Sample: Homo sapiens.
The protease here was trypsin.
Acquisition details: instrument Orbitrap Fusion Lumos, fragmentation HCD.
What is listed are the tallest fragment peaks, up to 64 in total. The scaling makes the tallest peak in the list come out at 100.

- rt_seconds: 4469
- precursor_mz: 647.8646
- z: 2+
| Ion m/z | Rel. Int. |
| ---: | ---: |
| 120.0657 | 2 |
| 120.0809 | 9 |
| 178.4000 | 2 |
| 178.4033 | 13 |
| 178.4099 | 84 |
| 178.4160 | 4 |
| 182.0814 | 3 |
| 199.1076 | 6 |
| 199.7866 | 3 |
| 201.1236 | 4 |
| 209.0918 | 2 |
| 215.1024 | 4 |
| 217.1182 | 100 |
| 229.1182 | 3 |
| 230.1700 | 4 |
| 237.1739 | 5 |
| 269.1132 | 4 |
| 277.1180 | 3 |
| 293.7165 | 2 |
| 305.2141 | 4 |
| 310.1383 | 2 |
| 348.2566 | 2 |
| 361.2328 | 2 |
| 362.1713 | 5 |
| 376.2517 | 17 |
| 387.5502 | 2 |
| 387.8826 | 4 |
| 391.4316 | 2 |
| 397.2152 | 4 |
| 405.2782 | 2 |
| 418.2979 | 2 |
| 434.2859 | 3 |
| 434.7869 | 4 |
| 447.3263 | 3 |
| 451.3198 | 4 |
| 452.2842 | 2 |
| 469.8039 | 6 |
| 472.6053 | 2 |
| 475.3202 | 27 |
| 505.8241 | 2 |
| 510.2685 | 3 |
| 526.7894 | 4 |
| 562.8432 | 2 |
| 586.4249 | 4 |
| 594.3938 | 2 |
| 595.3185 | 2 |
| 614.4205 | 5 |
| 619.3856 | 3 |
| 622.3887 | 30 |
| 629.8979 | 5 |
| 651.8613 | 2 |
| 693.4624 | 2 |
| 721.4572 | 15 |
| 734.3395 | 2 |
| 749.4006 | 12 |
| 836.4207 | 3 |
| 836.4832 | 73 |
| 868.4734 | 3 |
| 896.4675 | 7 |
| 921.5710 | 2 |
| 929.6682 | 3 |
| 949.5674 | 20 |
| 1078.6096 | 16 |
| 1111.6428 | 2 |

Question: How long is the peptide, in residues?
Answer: A total of 9 residues.

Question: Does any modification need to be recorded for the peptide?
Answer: Affirmative: a TMTpro tag on the N-terminus.

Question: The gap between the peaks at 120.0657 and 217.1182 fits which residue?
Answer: Gap: 97.0525 | Match: proline (P) | Residue mass: 97.0528

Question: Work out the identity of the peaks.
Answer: 217.12 = y2; 836.48 = b5; 622.39 = b3; 475.32 = b2; 949.57 = b6; 376.25 = b1; 1078.61 = b7; 721.46 = b4; 120.08 = immonium F; 199.11 = y2-H2O; 362.17 = internal-FVD; 201.12 = internal-DL-CO; 305.21 = tag ion; 215.10 = internal-VD; 229.12 = internal-DL; 447.33 = a2; 921.57 = a6; 348.26 = a1; 594.39 = a3; 120.07 = y1; 693.46 = a4

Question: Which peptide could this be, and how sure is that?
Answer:
* (tmtpro)-AVFVDLEPT (prob. 99%)

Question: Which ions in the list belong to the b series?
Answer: b1, b2, b3, b4, b5, b6 and b7.

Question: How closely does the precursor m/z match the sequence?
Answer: m/z (calc) = 647.8643; error = +0.4 ppm.